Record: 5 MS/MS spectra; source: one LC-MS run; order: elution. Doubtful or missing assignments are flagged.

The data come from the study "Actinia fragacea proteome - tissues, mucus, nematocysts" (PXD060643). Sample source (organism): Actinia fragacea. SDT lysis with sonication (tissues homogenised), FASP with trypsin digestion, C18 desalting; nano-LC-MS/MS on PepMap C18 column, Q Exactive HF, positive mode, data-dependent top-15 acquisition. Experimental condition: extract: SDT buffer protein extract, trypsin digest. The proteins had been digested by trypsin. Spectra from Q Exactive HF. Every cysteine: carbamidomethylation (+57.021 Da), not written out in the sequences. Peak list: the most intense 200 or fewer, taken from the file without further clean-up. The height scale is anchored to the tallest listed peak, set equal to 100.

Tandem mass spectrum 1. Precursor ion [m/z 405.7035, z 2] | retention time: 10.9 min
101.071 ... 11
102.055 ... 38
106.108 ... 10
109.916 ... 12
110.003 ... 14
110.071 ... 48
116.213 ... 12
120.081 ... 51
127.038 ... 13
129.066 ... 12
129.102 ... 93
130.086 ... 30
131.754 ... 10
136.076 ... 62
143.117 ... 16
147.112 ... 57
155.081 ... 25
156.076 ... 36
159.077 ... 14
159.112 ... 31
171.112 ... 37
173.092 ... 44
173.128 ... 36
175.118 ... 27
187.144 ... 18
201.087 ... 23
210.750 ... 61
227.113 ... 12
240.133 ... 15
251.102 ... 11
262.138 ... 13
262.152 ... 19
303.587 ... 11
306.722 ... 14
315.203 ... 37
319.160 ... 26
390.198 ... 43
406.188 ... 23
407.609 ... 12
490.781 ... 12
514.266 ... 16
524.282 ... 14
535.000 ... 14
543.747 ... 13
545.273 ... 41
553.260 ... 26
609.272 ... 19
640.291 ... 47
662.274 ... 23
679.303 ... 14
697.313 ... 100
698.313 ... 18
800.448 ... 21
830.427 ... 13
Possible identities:
- LGSYQDK (prob. 99%)
Error: +0.6 ppm | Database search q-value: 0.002 | Specificity: one end was not made by the enzyme
Peak assignments:
101.07	imm Q
129.10	y1-H2O
130.09	y1-NH3
136.08	imm Y
143.12	a2
147.11	y1
171.11	b2
240.13	b3-H2O
262.14	y2
390.20	y3
553.26	y4
640.29	y5
679.30	y6-H2O
697.31	y6
698.31	y6 M+1

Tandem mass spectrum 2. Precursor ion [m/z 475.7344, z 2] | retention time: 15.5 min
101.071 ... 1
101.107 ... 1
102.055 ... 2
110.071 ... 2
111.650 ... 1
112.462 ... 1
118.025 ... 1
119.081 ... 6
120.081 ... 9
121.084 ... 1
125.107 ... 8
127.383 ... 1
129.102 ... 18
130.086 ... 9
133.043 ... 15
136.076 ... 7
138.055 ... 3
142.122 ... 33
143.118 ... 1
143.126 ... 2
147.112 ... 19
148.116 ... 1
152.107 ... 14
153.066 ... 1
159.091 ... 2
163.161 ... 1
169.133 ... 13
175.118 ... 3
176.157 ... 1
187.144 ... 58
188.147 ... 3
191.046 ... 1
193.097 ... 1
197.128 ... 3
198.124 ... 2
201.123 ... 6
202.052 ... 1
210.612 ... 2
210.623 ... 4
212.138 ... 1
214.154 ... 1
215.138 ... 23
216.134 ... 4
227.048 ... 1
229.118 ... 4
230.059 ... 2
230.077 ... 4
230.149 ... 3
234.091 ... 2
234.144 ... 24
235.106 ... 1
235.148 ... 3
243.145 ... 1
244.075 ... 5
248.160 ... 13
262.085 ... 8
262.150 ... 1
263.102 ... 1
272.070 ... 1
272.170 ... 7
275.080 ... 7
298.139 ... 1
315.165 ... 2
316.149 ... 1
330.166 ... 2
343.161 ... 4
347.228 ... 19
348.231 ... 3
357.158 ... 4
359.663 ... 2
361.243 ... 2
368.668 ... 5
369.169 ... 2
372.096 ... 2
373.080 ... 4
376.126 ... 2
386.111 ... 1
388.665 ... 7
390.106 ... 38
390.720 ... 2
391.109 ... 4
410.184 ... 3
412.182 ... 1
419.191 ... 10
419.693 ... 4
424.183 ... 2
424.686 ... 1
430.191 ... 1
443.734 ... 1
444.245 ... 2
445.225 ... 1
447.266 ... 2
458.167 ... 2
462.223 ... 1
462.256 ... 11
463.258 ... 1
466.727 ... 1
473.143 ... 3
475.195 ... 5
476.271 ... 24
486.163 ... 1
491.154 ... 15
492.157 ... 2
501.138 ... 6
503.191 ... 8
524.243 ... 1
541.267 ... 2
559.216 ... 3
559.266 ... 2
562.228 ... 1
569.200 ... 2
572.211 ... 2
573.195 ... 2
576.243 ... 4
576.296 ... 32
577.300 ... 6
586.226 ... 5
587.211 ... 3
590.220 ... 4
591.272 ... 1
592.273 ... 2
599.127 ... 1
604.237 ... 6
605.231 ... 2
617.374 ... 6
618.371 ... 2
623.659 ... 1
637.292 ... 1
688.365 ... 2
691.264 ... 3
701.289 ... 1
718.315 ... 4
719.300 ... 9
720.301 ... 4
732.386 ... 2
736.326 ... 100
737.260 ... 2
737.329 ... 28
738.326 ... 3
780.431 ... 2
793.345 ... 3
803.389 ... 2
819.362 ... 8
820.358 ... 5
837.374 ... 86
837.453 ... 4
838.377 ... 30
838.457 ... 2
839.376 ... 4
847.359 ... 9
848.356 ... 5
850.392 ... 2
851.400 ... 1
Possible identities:
- LTCNDLSK (prob. 99%)
Error: +0.4 ppm | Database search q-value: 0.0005 | Specificity: one end was not made by the enzyme
Peak assignments:
101.11	imm K
129.10	y1-H2O
130.09	y1-NH3
133.04	imm C(cam)
147.11	y1
148.12	y1 M+1
187.14	a2
188.15	a2 M+1
197.13	b2-H2O
201.12	LS internal
215.14	b2
216.13	y2-H2O
229.12	DL internal
230.08	ND internal
234.09	TC-CO internal
234.14	y2
235.15	y2 M+1
244.08	TC-H2O internal
262.09	TC internal
275.08	CN internal
298.14	DLS-H2O internal
316.15	DLS internal
343.16	NDL internal
347.23	y3
348.23	y3 M+1
357.16	b3-H2O
359.66	y6-H2O²⁺
368.67	y6²⁺
369.17	y6²⁺ M+1
376.13	TCN internal
390.11	CND internal
391.11	CND internal M+1
410.18	y7-H2O²⁺
419.19	y7²⁺
419.69	y7²⁺ M+1
430.19	NDLS internal
444.25	y4-H2O
445.23	y4-NH3
462.26	y4
463.26	y4 M+1
466.73	precursor-H2O²⁺
491.15	TCND internal
492.16	TCND internal M+1
503.19	CNDL internal
559.27	y5-NH3
576.24	a5
576.30	y5
577.30	y5 M+1
586.23	b5-H2O
587.21	b5-NH3
604.24	b5
718.32	y6-H2O
719.30	y6-NH3
720.30	y6-NH3 M+1
736.33	y6
737.33	y6 M+1
738.33	y6 M+2
819.36	y7-H2O
837.37	y7
838.38	y7 M+1
839.38	y7 M+2

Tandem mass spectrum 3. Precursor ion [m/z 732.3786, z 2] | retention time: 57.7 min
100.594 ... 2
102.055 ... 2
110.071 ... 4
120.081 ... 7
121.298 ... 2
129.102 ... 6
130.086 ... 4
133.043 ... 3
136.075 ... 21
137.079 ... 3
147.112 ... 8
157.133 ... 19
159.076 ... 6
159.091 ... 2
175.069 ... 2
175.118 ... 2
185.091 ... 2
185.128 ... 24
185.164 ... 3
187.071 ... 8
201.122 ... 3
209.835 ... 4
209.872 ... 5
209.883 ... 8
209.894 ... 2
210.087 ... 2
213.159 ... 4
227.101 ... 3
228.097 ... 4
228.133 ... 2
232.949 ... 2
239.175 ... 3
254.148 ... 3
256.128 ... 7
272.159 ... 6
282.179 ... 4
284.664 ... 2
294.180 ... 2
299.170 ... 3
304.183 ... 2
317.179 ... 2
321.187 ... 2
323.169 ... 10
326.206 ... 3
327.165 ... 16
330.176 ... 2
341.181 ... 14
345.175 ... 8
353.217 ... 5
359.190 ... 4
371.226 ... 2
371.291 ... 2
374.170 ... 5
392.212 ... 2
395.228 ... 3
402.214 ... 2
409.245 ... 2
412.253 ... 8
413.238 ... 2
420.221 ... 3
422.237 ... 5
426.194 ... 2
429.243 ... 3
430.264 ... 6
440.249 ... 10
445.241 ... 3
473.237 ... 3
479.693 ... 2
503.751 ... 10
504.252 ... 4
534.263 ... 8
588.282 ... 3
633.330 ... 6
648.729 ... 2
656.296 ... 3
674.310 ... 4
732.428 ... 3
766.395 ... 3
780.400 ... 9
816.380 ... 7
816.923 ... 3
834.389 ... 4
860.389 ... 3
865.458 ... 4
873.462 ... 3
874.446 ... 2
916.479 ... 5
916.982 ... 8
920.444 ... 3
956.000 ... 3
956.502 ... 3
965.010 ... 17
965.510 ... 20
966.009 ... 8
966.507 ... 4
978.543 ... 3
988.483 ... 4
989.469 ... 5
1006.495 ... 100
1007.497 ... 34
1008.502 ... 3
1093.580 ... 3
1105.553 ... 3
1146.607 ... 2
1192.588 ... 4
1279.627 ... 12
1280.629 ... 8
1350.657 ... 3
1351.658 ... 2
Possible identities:
- IASSVPEFVNSWK (prob. 99%)
Error: -2.0 ppm | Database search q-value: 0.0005 | Specificity: one end was not made by the enzyme
Peak assignments:
102.06	imm E
120.08	imm F
129.10	y1-H2O
130.09	y1-NH3
147.11	y1
157.13	a2
159.08	AS internal
159.09	imm W
175.07	SS internal
185.13	b2
227.10	PE internal
254.15	b3-H2O
272.16	b3
341.18	b4-H2O
345.18	ASSV internal
359.19	b4
374.17	PEF internal
402.21	y3-H2O
420.22	y3
440.25	b5-H2O
473.24	VPEF internal
503.75	y8²⁺
504.25	y8²⁺ M+1
534.26	y4
588.28	y10-NH3²⁺
633.33	y5
674.31	PEFVNS internal
780.40	y6
988.48	y8-H2O
989.47	y8-NH3
1006.50	y8
1007.50	y8 M+1
1008.50	y8 M+2
1105.55	y9
1192.59	y10
1279.63	y11
1280.63	y11 M+1
1350.66	y12
1351.66	y12 M+1

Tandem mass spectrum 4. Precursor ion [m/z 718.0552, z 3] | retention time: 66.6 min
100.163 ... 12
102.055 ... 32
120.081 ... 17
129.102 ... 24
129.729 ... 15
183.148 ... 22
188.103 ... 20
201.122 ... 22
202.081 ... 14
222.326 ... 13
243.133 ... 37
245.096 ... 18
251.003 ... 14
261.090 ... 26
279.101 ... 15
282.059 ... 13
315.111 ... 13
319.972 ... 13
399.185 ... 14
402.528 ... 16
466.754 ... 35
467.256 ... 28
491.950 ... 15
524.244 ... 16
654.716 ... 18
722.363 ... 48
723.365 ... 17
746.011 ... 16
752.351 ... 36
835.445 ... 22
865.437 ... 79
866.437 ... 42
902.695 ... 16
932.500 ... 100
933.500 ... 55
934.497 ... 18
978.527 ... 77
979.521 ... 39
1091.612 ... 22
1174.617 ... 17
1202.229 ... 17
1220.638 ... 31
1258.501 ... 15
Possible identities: no confident match

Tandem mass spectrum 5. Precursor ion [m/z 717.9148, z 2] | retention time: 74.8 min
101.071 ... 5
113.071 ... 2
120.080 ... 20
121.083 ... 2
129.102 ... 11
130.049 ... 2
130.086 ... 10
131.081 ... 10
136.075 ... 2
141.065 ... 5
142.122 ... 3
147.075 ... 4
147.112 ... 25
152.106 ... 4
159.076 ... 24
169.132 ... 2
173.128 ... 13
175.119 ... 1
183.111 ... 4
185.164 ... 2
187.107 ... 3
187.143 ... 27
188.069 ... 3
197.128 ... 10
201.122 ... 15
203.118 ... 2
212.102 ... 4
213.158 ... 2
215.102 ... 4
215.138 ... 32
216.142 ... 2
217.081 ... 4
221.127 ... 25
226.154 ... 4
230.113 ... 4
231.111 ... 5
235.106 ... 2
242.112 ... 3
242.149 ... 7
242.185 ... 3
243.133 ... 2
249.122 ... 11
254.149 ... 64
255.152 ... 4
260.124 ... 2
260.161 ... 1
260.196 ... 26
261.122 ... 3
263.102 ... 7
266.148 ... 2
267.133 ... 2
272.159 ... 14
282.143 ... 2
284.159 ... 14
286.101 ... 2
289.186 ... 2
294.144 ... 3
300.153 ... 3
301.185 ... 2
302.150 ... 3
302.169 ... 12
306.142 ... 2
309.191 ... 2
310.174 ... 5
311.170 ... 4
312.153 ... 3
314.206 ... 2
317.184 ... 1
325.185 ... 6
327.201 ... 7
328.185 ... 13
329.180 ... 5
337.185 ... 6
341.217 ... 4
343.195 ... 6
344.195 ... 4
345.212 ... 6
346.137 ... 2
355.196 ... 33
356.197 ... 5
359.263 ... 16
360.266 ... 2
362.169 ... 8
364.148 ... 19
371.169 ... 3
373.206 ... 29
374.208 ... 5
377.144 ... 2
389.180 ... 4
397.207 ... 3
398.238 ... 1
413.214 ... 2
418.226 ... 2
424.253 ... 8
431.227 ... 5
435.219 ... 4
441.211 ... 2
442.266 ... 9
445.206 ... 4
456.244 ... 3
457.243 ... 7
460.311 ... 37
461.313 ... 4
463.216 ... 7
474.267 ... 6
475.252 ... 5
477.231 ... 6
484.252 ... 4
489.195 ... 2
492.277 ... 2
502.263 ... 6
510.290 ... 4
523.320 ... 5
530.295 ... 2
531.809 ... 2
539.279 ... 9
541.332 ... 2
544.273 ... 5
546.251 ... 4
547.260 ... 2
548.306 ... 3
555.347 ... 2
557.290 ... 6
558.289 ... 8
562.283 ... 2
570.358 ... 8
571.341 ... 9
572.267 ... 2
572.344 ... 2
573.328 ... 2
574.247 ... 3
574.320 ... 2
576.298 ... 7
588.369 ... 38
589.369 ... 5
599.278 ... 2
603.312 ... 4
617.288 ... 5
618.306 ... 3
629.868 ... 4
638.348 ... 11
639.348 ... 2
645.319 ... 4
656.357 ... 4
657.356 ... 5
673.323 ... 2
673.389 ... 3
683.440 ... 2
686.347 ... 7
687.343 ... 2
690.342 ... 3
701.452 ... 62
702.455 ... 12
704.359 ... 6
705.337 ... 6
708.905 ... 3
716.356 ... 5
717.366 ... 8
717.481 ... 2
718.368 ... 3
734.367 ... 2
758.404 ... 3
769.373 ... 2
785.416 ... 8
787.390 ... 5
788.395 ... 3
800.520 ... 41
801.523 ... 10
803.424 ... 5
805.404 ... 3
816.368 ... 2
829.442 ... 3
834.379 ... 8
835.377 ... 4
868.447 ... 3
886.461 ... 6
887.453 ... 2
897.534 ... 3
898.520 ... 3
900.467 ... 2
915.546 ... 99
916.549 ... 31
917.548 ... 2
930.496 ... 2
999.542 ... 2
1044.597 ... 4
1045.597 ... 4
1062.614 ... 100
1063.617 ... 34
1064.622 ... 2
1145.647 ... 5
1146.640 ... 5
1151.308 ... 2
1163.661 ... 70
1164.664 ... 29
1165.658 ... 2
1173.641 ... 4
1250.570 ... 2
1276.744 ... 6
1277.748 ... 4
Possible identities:
- ASLTFDVLQTVLK (prob. 99%)
Error: +1.4 ppm | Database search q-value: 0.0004 | Specificity: one end was not made by the enzyme
Peak assignments:
101.07	imm Q
120.08	imm F
121.08	imm F M+1
129.10	y1-H2O
130.09	y1-NH3
131.08	a2
141.07	b2-H2O
147.11	y1
159.08	b2
173.13	SL-CO internal
183.11	SL-H2O internal
185.16	VL-CO internal
187.11	DV-CO internal
187.14	LT-CO internal
197.13	LT-H2O internal
201.12	SL internal
212.10	QT-H2O internal
213.16	VL internal
215.10	DV internal
215.14	LT internal
216.14	LT internal M+1
221.13	TF-CO internal
230.11	QT internal
231.11	TF-H2O internal
235.11	FD-CO internal
242.15	LQ internal
242.19	y2-H2O
249.12	TF internal
254.15	b3-H2O
255.15	b3-H2O M+1
260.20	y2
263.10	FD internal
272.16	b3
284.16	SLT-H2O internal
302.17	SLT internal
311.17	QTV-H2O internal
314.21	TVL internal
325.19	LQT-H2O internal
328.19	DVL internal
329.18	QTV internal
341.22	VLQ internal
343.20	LQT internal
345.21	a4
346.14	TFD-H2O internal
355.20	b4-H2O
356.20	b4-H2O M+1
359.26	y3
360.27	y3 M+1
362.17	FDV internal
364.15	TFD internal
373.21	b4
374.21	b4 M+1
442.27	VLQT internal
456.24	DVLQ internal
460.31	y4
461.31	y4 M+1
463.22	TFDV internal
475.25	FDVL internal
477.23	LTFD internal
502.26	b5-H2O
531.81	y9²⁺
570.36	y5-H2O
571.34	y5-NH3
572.34	y5-NH3 M+1
573.33	y10-H2O²⁺
588.37	y5
589.37	y5 M+1
617.29	b6-H2O
629.87	y11-H2O²⁺
673.39	y12-H2O²⁺
683.44	y6-H2O
701.45	y6
702.46	y6 M+1
708.91	precursor-H2O²⁺
734.37	b7
800.52	y7
801.52	y7 M+1
829.44	b8-H2O
897.53	y8-H2O
898.52	y8-NH3
915.55	y8
916.55	y8 M+1
917.55	y8 M+2
1044.60	y9-H2O
1045.60	y9-H2O M+1
1062.61	y9
1063.62	y9 M+1
1064.62	y9 M+2
1145.65	y10-H2O
1146.64	y10-H2O M+1
1163.66	y10
1164.66	y10 M+1
1165.66	y10 M+2
1276.74	y11
1277.75	y11 M+1